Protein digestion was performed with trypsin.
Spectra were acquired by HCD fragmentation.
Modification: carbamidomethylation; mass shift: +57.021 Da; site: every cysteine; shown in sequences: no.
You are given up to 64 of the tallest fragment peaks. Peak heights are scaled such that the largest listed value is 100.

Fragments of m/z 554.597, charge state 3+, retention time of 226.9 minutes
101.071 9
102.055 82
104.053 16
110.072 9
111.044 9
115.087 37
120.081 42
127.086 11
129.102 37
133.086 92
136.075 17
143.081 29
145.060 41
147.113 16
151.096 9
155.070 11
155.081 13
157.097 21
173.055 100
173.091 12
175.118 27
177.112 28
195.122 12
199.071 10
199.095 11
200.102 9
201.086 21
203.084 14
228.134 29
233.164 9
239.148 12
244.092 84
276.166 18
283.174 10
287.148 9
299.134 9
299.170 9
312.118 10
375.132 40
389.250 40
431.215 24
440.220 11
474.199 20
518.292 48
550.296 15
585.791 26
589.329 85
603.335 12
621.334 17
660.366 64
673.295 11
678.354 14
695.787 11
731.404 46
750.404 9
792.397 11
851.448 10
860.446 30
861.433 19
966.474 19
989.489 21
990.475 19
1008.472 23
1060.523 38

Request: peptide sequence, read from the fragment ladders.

Precursor at m/z 554.597 and 3+, hence neutral mass 1660.769 Da.

y ladder, starting at 19.018 for water plus a proton, read from the C-terminus:
y1 175.118: +156.100 = R
y2 276.166: +101.048 = T
y3 389.250: +113.084 = L/I
y4 518.292: +129.042 = E
y5 589.329: +71.037 = A
y6 660.366: +71.037 = A
y7 731.404: +71.038 = A
y8 860.446: +129.042 = E
y9 989.489: +129.043 = E
y10 1060.523: +71.034 = A
From the last y ion to the intact peptide (MH+): 601.25 = an unread stretch

b series | from N-terminus | start H+ (1.007):
b 173.055: +172.048 = maybe D + G; order not shown
b 244.092: +71.037 = A
b 375.132: +131.040 = M
b 474.199: +99.067 = V
b 673.295: +199.096 = maybe A + Q; order not shown

Across the two ladders, b 474.199 to the complement of y 1060.523: 128.06 = Q

Putting the steps together: [172.048 Da]AMVQAEEAAAELTR. This is not a full sequence. L is written for L/I.

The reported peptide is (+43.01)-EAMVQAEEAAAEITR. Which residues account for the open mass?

The gap of 172.048 is (+43.01)-E, calculated 172.048.
The whole peptide comes to 1660.773 Da, against 1660.769 measured.

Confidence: 99%
Fragment ions:
- 101.071: imm. Q
- 102.055: imm. E
- 104.053: imm. M
- 115.087: int(AA-CO)
- 143.081: int(AA)
- 145.060: a(1)
- 173.055: b(1)
- 173.091: int(AE-CO)
- 175.118: y(1)
- 200.102: int(QA)
- 201.086: int(AE)
- 203.084: int(AM)
- 228.134: int(VQ)
- 244.092: b(2)
- 276.166: y(2)
- 299.170: int(VQA)
- 375.132: b(3)
- 389.250: y(3)
- 474.199: b(4)
- 518.292: y(4)
- 585.791: y(11)-H2O++
- 589.329: y(5)
- 660.366: y(6)
- 673.295: b(6)
- 731.404: y(7)
- 860.446: y(8)
- 989.489: y(9)
- 1060.523: y(10)